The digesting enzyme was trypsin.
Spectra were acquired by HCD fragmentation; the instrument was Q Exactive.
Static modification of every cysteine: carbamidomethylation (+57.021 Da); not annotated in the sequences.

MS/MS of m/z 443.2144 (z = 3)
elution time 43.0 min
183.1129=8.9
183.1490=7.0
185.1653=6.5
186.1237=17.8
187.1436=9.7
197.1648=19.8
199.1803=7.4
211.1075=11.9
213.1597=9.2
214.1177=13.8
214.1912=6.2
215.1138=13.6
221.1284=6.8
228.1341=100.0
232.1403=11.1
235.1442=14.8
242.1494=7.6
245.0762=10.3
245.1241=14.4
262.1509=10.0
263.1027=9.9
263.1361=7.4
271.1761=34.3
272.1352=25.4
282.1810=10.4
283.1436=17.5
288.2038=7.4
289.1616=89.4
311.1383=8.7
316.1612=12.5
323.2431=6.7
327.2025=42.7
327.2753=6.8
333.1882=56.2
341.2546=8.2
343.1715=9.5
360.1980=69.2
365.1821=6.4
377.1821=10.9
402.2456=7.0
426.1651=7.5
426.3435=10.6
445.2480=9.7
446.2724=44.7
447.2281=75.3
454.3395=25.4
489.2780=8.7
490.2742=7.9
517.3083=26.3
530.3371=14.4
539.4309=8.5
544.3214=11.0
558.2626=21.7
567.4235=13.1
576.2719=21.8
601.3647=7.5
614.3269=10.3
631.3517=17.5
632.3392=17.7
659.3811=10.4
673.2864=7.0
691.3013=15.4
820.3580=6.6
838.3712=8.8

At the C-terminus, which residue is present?
The residue is arginine (R).

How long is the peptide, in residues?
Number of residues: 12.

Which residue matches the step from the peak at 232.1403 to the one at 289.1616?
The gap equals 57.0213 and corresponds to glycine (G), which has a residue mass of 57.0215.

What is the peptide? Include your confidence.
INVYFDESAGGR
Conf.: 99%
Close rivals: -

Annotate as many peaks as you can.
* 232.14 = y2
* 289.16 = y3
* 360.20 = y4
* 447.23 = y5
* 576.27 = y6
* 691.30 = y7
* 838.37 = y8
* 228.13 = b2
* 327.20 = b3
* 215.11 = y2-NH3
* 272.14 = y3-NH3
* 343.17 = y4-NH3
* 558.26 = y6-H2O
* 673.29 = y7-H2O
* 820.36 = y8-H2O
* 211.11 = b2-NH3
* 186.12 = int(NV-CO)
* 214.12 = int(NV)
* 245.08 = int(DE)
* 263.10 = int(FD)
* 283.14 = int(YF-CO)
* 311.14 = int(YF)
* 377.18 = int(NVY)
* 426.17 = int(YFD)
Likely co-fragmented peptide: KIVILQNAIASR (3+, m/z 442.61): y2 262.15, y3 333.19, b3 341.25, y4 446.27, b4 454.34, y5 517.31, b5 567.42, y6 631.35